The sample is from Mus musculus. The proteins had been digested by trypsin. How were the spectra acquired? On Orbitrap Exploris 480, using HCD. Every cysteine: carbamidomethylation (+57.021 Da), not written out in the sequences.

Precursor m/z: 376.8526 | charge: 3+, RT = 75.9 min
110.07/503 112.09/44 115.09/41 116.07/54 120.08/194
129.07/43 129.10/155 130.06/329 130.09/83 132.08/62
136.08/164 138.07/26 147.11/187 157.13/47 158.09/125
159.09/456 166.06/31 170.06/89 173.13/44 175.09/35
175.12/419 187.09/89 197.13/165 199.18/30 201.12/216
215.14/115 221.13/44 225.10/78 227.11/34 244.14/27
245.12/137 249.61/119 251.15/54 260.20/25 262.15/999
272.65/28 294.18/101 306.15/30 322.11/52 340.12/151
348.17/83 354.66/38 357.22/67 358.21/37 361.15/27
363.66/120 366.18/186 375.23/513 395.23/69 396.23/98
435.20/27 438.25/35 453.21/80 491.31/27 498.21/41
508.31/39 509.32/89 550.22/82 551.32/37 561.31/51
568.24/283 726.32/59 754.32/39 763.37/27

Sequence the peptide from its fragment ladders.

The neutral mass calculated from the precursor m/z 376.8526 and charge 3+ is 1127.536 Da.

y-ion series, C-terminus onward, starting at 19.018 (water plus a proton):
y1 175.12: +156.10 = R
y2 262.15: +87.03 = S
y3 375.23: +113.08 = L/I
y4 561.31: +186.08 = W
y6 763.37: +202.06 = possibly A + M, or D + S
Mass difference, last y ion to MH+: 365.17 = a gap (residues unknown)

The b ladder begins at 1.007 (a proton) and is read from the N-terminus:
b? 366.18: +365.17 = a gap (residues unknown)
b? 453.21: +87.03 = S
b? 568.24: +115.03 = D
b? 754.32: +186.08 = W
MH+ less water exceeds the last b ion by 356.21, corresponding to a gap (residues unknown)

These singly charged ions give only part of the sequence: <gap 365.17>SDWLSR. Mass does not tell L from I, so L stands for either.

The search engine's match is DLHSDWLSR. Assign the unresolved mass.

- DLH: calculated 365.170, observed 365.17
The whole peptide comes to 1127.536 Da, against 1127.536 measured.

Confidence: very high, 99%
Peak assignments:
  175.12 y1+
  262.15 y2+
  375.23 y3+
  561.31 y4+
  763.37 y6+
  366.18 b3+
  453.21 b4+
  568.24 b5+
  754.32 b6+
  158.09 y1-NH3+
  244.14 y2-H2O+
  245.12 y2-NH3+
  357.22 y3-H2O+
  358.21 y3-NH3+
  272.65 y4-NH3++
  348.17 b3-H2O+
  435.20 b4-H2O+
  550.22 b5-H2O+
  201.12 a2+
  726.32 a6+
  225.10 internal HS
  251.15 internal LH
  322.11 internal HSD-H2O
  340.12 internal HSD
  110.07 H immonium
  112.09 R-NH3 immonium
  159.09 W immonium